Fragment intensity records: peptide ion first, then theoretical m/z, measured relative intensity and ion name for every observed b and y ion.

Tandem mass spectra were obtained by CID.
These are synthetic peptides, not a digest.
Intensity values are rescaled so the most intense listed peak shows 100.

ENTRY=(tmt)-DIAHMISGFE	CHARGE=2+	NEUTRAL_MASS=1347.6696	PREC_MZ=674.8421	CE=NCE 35
No.,m/z (Th),Relative (%),annotation
1,295.13,2,y2
2,345.20,23,b1
3,352.15,3,y3
4,399.21,20,b5++
5,439.18,8,y4
6,455.75,25,b6++
7,458.28,14,b2
8,499.27,29,b7++
9,502.75,2,y9++
10,527.78,57,b8++
11,529.32,29,b3
12,552.27,100,y5
13,601.32,91,b9++
14,797.42,22,b5
15,820.37,4,y7
16,891.40,12,y8
17,910.50,28,b6
18,997.53,2,b7
19,1004.49,34,y9
20,1054.56,6,b8

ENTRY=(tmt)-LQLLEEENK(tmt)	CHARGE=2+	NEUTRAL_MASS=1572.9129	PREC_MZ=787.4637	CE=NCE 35
No.,m/z (Th),Relative (%),annotation
1,343.25,100,b1
2,376.28,80,y1
3,471.31,78,b2
4,490.32,35,y2
5,552.31,2,y7++
6,584.40,75,b3
7,616.34,45,y8++
8,619.36,58,y3
9,697.48,72,b4
10,748.40,80,y4
11,826.52,63,b5
12,877.45,68,y5
13,955.57,60,b6
14,990.53,75,y6
15,1084.61,23,b7
16,1103.61,68,y7
17,1198.65,65,b8
18,1231.67,73,y8

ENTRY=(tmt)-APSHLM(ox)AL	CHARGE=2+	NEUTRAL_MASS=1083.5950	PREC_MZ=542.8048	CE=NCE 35
No.,m/z (Th),Relative (%),annotation
1,301.21,3,b1
2,311.68,15,b4++
3,350.17,7,y3
4,368.22,26,b5++
5,441.74,100,b6++
6,463.26,12,y4
7,477.26,49,b7++
8,485.29,5,b3
9,600.32,1,y5
10,622.35,18,b4
11,735.44,21,b5
12,784.40,2,y7

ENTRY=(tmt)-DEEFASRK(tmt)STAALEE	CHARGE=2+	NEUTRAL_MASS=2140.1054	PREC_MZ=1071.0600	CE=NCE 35
No.,m/z (Th),Relative (%),annotation
1,345.20,7,b1
2,474.24,5,b2
3,603.28,9,b3
4,617.35,1,y9++
5,633.31,1,y6
6,660.87,1,y10++
7,696.39,3,y11++
8,711.39,5,b8++
9,720.34,3,y7
10,750.35,7,b4
11,754.91,4,b9++
12,769.92,13,y12++
13,805.43,10,b10++
14,821.39,7,b5
15,834.44,20,y13++
16,840.95,20,b11++
17,876.47,59,b12++
18,898.97,94,y14++
19,908.42,4,b6
20,933.01,36,b13++
21,997.53,100,b14++
22,1077.60,2,y8
23,1233.70,3,y9
24,1320.73,5,y10
25,1391.77,6,y11
26,1421.78,1,b8
27,1538.84,7,y12
28,1667.88,3,y13
29,1796.92,6,y14

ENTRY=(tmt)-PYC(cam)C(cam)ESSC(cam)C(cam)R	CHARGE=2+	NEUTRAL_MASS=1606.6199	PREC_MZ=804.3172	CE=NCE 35
No.,m/z (Th),Relative (%),annotation
1,327.22,1,b1
2,335.15,5,y2
3,479.66,2,y7++
4,490.29,27,b2
5,495.18,10,y3
6,559.68,9,y8++
7,582.21,17,y4
8,641.21,1,y9++
9,650.32,29,b3
10,669.24,86,y5
11,798.29,5,y6
12,810.35,9,b4
13,939.39,100,b5
14,958.32,32,y7
15,1026.42,32,b6
16,1113.45,32,b7
17,1118.35,45,y8
18,1273.48,26,b8
19,1281.41,21,y9
20,1433.52,19,b9

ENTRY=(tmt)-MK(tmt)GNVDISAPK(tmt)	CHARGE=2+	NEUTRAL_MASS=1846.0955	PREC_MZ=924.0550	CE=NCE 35
No.,m/z (Th),Relative (%),annotation
1,361.21,1,b1
2,376.28,14,y1
3,473.33,83,y2
4,544.37,11,y3
5,552.32,16,b6++
6,631.40,14,y4
7,652.38,6,b8++
8,687.89,4,b9++
9,718.47,12,b2
10,736.42,2,b10++
11,743.95,13,y10++
12,744.48,67,y5
13,775.49,4,b3
14,859.51,18,y6
15,889.53,11,b4
16,958.58,3,y7
17,988.60,9,b5
18,1072.62,2,y8
19,1103.63,100,b6
20,1129.64,10,y9
21,1216.71,17,b7
22,1303.74,19,b8
23,1374.78,46,b9
24,1471.83,3,b10
25,1486.90,3,y10

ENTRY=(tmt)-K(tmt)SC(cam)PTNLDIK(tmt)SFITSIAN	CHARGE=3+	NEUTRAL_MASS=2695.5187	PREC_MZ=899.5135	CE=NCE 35
No.,m/z (Th),Relative (%),annotation
1,417.75,6,b3++
2,505.26,6,y5
3,516.80,3,b5++
4,573.82,12,b6++
5,587.43,6,b1
6,605.36,3,y9++
7,630.36,15,b7++
8,687.88,88,b8++
9,744.42,12,b9++
10,765.41,100,y7
11,775.95,6,y12++
12,832.97,12,y13++
13,834.49,18,b3
14,852.45,3,y8
15,883.50,12,y14++
16,923.05,21,b10++
17,966.56,9,b11++
18,1032.59,6,b5
19,1040.10,38,b12++
20,1096.64,65,b13++
21,1146.63,15,b6
22,1190.68,21,b15++
23,1209.70,3,y9
24,1247.22,9,b16++
25,1282.74,9,b17++
26,1322.79,6,y10
27,1374.75,3,b8

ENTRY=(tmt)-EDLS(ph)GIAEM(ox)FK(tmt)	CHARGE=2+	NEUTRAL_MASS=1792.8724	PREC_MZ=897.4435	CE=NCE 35
No.,m/z (Th),Relative (%),annotation
1,359.21,12,b1
2,376.28,39,y1
3,474.24,54,b2
4,492.28,2,y6++
5,520.79,1,y7++
6,523.34,16,y2
7,587.32,14,b3
8,604.29,6,y8++
9,660.83,3,y9++
10,670.38,19,y3
11,718.34,4,y10++
12,754.32,6,b4
13,799.42,41,y4
14,811.34,10,b5
15,870.46,100,y5
16,924.43,19,b6
17,983.54,7,y6
18,995.46,8,b7
19,1040.56,47,y7
20,1124.51,11,b8
21,1207.56,9,y8
22,1271.54,6,b9
23,1320.65,17,y9
24,1418.61,11,b10
25,1435.67,6,y10

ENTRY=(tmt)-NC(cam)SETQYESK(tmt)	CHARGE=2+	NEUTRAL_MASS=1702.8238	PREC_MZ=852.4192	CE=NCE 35
No.,m/z (Th),Relative (%),annotation
1,344.21,31,b1
2,376.28,33,y1
3,463.31,97,y2
4,492.76,3,y6++
5,504.24,30,b2
6,591.28,13,b3
7,592.35,43,y3
8,680.82,4,y9++
9,720.32,100,b4
10,755.41,57,y4
11,821.37,56,b5
12,883.47,27,y5
13,949.42,73,b6
14,984.52,69,y6
15,1112.49,40,b7
16,1113.56,37,y7
17,1200.59,39,y8
18,1241.53,91,b8
19,1328.56,16,b9
20,1360.63,30,y9

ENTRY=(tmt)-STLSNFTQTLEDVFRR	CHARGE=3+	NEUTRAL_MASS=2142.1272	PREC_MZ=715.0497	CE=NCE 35
No.,m/z (Th),Relative (%),annotation
1,239.65,1,y3++
2,289.18,100,y4++
3,317.20,5,b1
4,331.22,3,y2
5,346.70,22,y5++
6,411.22,3,y6++
7,418.25,12,b2
8,467.76,8,y7++
9,478.29,4,y3
10,518.28,11,y8++
11,531.33,19,b3
12,577.36,11,y4
13,582.31,3,y9++
14,618.37,14,b4
15,632.84,8,y10++
16,692.38,9,y5
17,706.37,5,y11++
18,732.41,37,b5
19,763.39,4,y12++
20,806.91,7,y13++
21,821.43,5,y6
22,863.45,9,y14++
23,879.48,26,b6
24,913.97,18,y15++
25,934.51,4,y7
26,980.53,18,b7
27,985.02,83,b15++
28,1035.56,3,y8
29,1108.58,9,b8
30,1163.62,1,y9
31,1209.63,5,b9
32,1322.72,2,b10
33,1411.73,1,y11
34,1451.76,9,b11
35,1566.78,28,b12
36,1665.85,1,b13
37,1812.92,1,b14

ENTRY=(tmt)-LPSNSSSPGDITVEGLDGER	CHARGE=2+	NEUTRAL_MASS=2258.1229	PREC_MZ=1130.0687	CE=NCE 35
No.,m/z (Th),Relative (%),annotation
1,343.25,16,b1
2,361.18,32,y3
3,476.21,3,y4
4,527.34,2,b3
5,589.29,1,y5
6,641.38,7,b4
7,646.32,33,y6
8,679.33,1,y13++
9,728.41,8,b5
10,775.36,14,y7
11,815.45,13,b6
12,866.90,1,y17++
13,874.43,19,y8
14,902.48,30,b7
15,958.95,24,y19++
16,975.47,20,y9
17,999.53,1,b8
18,1056.55,4,b9
19,1088.56,100,y10
20,1171.58,76,b10
21,1203.59,5,y11
22,1260.61,7,y12
23,1284.66,11,b11
24,1357.66,59,y13
25,1385.71,7,b12
26,1444.69,15,y14
27,1484.78,9,b13
28,1531.72,11,y15
29,1613.82,21,b14
30,1618.76,9,y16
31,1670.84,2,b15
32,1732.80,3,y17
33,1783.93,3,b16
34,1819.83,2,y18
35,1898.95,44,b17
36,1916.88,65,y19